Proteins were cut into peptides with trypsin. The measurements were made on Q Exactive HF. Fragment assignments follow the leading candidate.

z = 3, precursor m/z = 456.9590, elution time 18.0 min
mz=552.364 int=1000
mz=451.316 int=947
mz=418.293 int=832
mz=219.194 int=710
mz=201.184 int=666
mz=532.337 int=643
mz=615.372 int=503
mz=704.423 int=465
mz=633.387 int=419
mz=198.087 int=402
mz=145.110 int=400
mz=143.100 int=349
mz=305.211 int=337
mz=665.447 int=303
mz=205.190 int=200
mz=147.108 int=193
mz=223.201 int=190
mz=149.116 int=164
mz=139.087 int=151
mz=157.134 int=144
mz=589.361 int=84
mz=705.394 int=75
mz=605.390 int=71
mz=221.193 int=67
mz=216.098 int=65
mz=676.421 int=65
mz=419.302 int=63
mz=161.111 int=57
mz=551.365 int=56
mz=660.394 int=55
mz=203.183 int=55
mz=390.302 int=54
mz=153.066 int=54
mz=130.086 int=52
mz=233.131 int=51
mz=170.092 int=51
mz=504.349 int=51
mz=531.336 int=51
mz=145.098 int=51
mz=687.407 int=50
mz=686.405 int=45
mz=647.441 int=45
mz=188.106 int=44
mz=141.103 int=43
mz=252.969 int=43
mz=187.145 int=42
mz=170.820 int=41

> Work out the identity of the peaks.
y1 (451.316); y2 (552.364); y3 (665.447); b1 (418.293); b2 (532.337); b3 (633.387); b4 (704.423); y3-H2O (647.441); b3-H2O (615.372); b4-H2O (686.405); a1 (390.302); a3 (605.390); int. NT-H2O (198.087); int. NT (216.098); tag ion (305.211)

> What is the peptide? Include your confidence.
1. (itraq8)-INTAITK(itraq8) 0.95